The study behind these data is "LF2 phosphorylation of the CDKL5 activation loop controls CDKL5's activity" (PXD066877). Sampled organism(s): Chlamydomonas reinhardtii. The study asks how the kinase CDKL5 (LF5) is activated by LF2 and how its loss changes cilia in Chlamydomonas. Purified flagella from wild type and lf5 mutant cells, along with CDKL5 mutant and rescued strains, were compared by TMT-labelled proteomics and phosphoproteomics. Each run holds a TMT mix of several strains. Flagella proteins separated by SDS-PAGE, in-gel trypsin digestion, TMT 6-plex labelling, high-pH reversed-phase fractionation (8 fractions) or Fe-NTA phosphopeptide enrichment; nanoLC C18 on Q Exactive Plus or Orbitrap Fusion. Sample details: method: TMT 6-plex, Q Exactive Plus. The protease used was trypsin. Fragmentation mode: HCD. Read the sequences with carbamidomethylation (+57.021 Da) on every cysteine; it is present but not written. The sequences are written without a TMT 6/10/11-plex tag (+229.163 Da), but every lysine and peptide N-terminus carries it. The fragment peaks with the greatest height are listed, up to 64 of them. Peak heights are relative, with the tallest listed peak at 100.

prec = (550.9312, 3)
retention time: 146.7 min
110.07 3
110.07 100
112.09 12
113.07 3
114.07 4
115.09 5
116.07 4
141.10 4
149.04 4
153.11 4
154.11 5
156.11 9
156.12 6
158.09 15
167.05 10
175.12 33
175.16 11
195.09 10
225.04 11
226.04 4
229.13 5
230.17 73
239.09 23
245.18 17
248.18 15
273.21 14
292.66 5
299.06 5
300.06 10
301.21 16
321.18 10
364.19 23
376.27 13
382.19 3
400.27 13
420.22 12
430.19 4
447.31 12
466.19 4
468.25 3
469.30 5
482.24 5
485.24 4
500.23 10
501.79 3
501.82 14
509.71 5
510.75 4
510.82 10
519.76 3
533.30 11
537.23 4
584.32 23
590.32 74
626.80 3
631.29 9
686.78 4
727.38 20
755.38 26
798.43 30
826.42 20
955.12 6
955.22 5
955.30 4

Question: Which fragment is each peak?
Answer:
175.12  y1+
420.22  y4+
533.30  y5+
590.32  y6+
727.38  y7+
364.19  y7++
485.24  y11++
301.21  b1+
400.27  b2+
158.09  y1-NH3+
229.13  y2-NH3+
626.80  y14-H3PO4++
469.30  b3-H3PO4+
584.32  b4-H3PO4+
755.38  b7-H3PO4+
826.42  b8-H3PO4+
482.24  b9-H3PO4++
510.75  b10-H3PO4++
273.21  a1+
195.09  int(HG)
110.07  imm. H
112.09  imm. R-NH3
230.17  intact tag

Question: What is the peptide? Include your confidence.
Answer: AVS[Phospho]DGGGAHGLSSAR (99%)

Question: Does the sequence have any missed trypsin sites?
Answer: It has none.

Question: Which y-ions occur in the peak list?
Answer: y1, y4, y5, y6, y7 and y11.

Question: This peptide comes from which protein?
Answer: Uncharacterized protein (CHLRE_04g222550v5, A0A2K3DUC2), residues 987 to 1001.